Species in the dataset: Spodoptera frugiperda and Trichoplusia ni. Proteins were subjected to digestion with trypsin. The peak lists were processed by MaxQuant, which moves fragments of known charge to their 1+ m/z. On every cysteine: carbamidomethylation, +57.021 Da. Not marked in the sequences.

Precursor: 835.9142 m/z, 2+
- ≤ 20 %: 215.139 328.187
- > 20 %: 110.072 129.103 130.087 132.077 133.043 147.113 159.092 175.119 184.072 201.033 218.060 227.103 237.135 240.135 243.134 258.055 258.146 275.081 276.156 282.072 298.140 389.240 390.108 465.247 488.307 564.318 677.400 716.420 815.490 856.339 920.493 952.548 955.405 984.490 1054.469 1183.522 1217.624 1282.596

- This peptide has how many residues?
  It has 14 residues.

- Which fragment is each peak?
  110.07	immonium H
129.10	y1-H2O
130.09	y1-NH3
133.04	immonium C(cam)
147.11	y1
159.09	immonium W
215.14	internal IE-CO
218.06	b2
237.14	internal HV
243.13	internal IE
258.15	y2-H2O
276.16	y2
328.19	internal VVE
389.24	y3
465.25	internal HVVE
488.31	y4
716.42	y6
815.49	y7
856.34	b7
952.55	y8
955.41	b8
1054.47	b9
1183.52	b10
1282.60	b11

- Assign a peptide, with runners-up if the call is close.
  GCWDSIHVVEVIEK
How sure: 99%
Not ruled out: nothing close